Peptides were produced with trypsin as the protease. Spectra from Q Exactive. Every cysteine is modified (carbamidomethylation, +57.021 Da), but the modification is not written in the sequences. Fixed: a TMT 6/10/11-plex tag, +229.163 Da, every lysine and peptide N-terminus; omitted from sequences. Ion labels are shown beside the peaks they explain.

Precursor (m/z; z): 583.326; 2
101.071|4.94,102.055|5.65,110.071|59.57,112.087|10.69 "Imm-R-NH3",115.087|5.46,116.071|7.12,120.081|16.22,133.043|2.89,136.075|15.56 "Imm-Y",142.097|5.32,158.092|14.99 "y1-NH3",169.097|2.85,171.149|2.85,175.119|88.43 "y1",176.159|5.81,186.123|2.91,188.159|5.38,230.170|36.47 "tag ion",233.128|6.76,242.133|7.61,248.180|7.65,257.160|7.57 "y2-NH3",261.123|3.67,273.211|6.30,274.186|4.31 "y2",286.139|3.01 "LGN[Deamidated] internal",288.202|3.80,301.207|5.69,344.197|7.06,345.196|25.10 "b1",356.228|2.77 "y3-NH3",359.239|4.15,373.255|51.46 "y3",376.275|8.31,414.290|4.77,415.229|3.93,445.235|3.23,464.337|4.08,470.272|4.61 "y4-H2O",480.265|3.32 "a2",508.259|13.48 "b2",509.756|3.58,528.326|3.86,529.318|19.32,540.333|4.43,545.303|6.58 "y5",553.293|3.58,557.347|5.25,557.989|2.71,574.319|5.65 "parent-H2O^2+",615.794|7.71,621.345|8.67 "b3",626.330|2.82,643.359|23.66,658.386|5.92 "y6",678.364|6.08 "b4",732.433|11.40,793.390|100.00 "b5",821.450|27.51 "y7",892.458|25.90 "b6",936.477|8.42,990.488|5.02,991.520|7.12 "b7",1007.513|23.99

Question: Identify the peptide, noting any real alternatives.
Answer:
1) DYLGN[Deamidated]VVR | firm

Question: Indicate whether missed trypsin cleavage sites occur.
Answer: No, none.

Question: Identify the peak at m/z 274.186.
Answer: m/z 274.186 is assigned as y2, that is, the last 2 residues (VR), charge 1+.